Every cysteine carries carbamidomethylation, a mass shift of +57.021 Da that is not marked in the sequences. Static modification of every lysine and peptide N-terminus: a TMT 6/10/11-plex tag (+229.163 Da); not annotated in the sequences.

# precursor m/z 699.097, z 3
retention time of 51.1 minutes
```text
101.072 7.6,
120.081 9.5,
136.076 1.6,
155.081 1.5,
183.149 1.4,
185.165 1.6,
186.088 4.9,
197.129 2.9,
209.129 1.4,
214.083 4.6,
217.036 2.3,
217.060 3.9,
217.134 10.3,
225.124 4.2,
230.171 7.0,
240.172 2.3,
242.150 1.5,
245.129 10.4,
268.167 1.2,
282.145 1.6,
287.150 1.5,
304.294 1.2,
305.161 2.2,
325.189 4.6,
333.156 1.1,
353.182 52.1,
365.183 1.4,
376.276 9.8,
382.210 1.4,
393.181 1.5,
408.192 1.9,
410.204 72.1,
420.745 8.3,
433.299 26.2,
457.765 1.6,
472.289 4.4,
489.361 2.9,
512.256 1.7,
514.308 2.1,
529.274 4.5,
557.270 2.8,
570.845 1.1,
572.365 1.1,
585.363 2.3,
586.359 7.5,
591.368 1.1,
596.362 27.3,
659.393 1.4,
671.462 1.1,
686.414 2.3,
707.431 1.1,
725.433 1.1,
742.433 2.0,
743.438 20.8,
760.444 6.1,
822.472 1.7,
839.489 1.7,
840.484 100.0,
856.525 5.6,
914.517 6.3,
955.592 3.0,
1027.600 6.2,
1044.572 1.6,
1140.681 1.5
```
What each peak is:
472.289 → y4
686.414 → y6 +TI
743.438 → y7 +G
856.525 → y8 +L
955.592 → y9 +V
572.365 → b3 +QTL
659.393 → b4 +S
760.444 → b5 +T
914.517 → b7 +PG
1027.600 → b8 +I
1140.681 → b9 +I
725.433 → y7-18
742.433 → b5-18
839.489 → b6-18
101.072 → imm Q
230.171 → whole tag
Proposed sequence: QTLSTPGIIVLGTIPISR
Confidence in the match: 0.99
Mods: only the fixed ones
Molecular formula: C92[13C]4H168N23[15N]O27
Calculated monoisotopic mass: 2094.2615 Da
Intensity explained: 16%
Cleavages seen: 10 of 17
Residues whose order the peaks leave open: Q1-L3, P6-G7, T13-I14, P15-R18

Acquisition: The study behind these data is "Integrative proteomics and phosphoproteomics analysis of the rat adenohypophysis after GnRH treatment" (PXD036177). The origin of the sample is Rattus norvegicus. The digest was prepared with trypsin. Acquired on Q Exactive HF with HCD.